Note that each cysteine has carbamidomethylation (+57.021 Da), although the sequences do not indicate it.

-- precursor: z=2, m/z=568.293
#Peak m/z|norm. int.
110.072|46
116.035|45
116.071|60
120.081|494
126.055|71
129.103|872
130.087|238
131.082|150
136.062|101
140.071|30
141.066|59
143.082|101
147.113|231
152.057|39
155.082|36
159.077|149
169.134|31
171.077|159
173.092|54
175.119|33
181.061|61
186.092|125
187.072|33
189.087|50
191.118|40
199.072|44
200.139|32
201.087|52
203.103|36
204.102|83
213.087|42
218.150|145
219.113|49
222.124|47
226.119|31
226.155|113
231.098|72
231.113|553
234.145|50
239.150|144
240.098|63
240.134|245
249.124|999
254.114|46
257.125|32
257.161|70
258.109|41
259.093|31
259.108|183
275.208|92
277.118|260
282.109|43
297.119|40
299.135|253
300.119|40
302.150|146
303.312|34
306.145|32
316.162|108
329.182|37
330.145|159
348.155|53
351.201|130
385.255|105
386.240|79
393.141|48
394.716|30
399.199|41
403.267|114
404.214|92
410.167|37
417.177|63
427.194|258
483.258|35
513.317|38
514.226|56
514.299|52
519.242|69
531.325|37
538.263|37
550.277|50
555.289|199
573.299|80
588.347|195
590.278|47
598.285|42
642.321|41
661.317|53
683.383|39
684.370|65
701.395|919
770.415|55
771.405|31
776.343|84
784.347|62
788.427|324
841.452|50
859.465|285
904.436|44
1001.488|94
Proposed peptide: EFASP(ox)GQQKK (90%)
Modified residues: oxidation on P5
Chemical formula: C49H78N14O17
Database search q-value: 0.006
Order taken from the database: E1-F2
What each peak is:
147.113,y1 +K
275.208,y2 +K
403.267,y3 +Q
531.325,y4 +Q
588.347,y5 +G
701.395,y6 +P(ox)
351.201,y6(2+)
788.427,y7 +S
394.716,y7(2+)
859.465,y8 +A
277.118,b2 +EF
348.155,b3 +A
129.103,y1-H2O
130.087,y1-NH3
385.255,y3-H2O
386.240,y3-NH3
513.317,y4-H2O
514.299,y4-NH3
684.370,y6-NH3
770.415,y7-H2O
771.405,y7-NH3
841.452,y8-H2O
259.108,b2-H2O
330.145,b3-H2O
417.177,b4-H2O
249.124,a2
131.082,internal AS-CO
141.066,internal AS-H2O
143.082,internal P(ox)G-CO
159.077,internal AS
171.077,internal P(ox)G
173.092,internal SP(ox)-CO
191.118,internal FA-CO
201.087,internal SP(ox)
219.113,internal FA
240.098,internal SP(ox)G-H2O
257.125,internal QQ
257.161,internal QK
258.109,internal SP(ox)G
299.135,internal P(ox)GQ
306.145,internal FAS
427.194,internal P(ox)GQQ
555.289,internal P(ox)GQQK
120.081,imm. F

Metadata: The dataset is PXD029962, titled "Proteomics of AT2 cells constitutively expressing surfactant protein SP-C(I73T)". The sample originates from Mus musculus. Sample conditions: strain: C57BL/6J; material: isolated lung alveolar type 2 cells; genotype: Sftpc I73T knock-in (I73T/CreERT). Peptides were generated by digestion with trypsin. How were the spectra acquired? On Q Exactive HF, using HCD.